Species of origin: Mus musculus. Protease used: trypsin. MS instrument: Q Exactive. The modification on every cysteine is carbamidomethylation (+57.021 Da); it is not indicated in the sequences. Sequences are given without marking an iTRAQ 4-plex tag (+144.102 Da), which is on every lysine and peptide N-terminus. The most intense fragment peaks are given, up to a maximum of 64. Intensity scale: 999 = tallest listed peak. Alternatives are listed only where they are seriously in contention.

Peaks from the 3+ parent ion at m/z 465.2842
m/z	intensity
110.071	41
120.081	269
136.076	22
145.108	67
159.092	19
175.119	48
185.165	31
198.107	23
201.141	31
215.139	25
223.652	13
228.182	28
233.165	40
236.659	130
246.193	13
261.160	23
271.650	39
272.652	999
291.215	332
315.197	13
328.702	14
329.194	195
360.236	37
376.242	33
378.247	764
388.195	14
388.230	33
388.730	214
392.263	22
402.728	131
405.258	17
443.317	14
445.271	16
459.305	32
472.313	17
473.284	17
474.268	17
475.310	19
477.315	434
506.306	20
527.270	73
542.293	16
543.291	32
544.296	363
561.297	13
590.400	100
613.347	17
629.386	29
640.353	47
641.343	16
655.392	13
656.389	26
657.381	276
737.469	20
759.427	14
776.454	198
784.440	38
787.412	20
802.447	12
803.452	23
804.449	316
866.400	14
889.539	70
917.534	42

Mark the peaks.
- y1, 291.215
- y2, 378.247
- y3, 477.315
- y4, 590.400
- y5, 737.469
- b2^2+, 215.139
- b3, 544.296
- b3^2+, 272.652
- b4, 657.381
- b4^2+, 329.194
- b5, 804.449
- b5^2+, 402.728
- b6, 917.534
- y2-18, 360.236
- y3-18, 459.305
- b3-17, 527.270
- b4-17, 640.353
- a4, 629.386
- a5, 776.454
- a6, 889.539
- int LF-28, 233.165
- int LF, 261.160
- immonium F, 120.081
- tag ion, 145.108

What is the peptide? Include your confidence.
RQDLFIVSK
Probability: 0.99
Could also be: none in contention

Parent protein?
Aldo-keto reductase family 1 member B1 (Akr1b1, P45376), residues 70 to 78.

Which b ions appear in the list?
b2, b3, b4, b5 and b6.